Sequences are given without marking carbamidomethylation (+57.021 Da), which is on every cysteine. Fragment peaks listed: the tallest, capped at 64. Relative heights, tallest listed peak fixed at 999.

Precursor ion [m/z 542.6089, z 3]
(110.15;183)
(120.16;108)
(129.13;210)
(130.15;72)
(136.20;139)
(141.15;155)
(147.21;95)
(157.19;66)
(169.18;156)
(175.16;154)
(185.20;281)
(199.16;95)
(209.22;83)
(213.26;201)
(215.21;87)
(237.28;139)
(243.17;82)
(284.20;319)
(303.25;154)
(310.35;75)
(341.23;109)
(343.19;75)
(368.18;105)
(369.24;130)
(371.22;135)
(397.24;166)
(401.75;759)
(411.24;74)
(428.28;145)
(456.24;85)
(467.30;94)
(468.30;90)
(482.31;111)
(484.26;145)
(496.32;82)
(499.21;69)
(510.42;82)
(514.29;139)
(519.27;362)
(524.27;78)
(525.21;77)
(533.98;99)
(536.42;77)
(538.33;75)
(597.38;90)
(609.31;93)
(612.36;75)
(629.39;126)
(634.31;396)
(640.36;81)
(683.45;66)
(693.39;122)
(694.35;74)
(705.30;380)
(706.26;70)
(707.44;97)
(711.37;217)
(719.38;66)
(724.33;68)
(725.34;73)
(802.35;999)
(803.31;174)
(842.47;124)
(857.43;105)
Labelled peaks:
- 175.16: y1 +R
- 303.25: y3 +AG
- 519.27: y5 +SE
- 634.31: y6 +D
- 705.30: y7 +A
- 802.35: y8 +P
- 401.75: y8(2+)
- 707.44: y14(2+)
- 213.26: b2 +IV
- 341.23: b3 +Q
- 428.28: b4 +S
- 640.36: b6 +PD
- 711.37: b7 +A
- 157.19: y1-18
- 411.24: b4-17
- 693.39: b7-18
- 185.20: a2
- 612.36: a6
- 683.45: a7
- 706.26: y7 13C
- 803.31: y8 13C
Rank 1: IVQSPDAIPADSEAGR, 99%
Chemical formula: C68H112N20O26
Calculated monoisotopic mass: 1624.8057 Da
Precursor mass error: -0.5 ppm
Intensity explained: 51%
Cleavages seen: 11 of 15

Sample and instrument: Derived from Salmonella phage SPN3US. Sample details: material: cells; medium: M9CA medium with glucose. Proteins were subjected to digestion with trypsin. Acquisition was done on Orbitrap Fusion Lumos. MS2 resolution: low (0.5 m/z tolerance).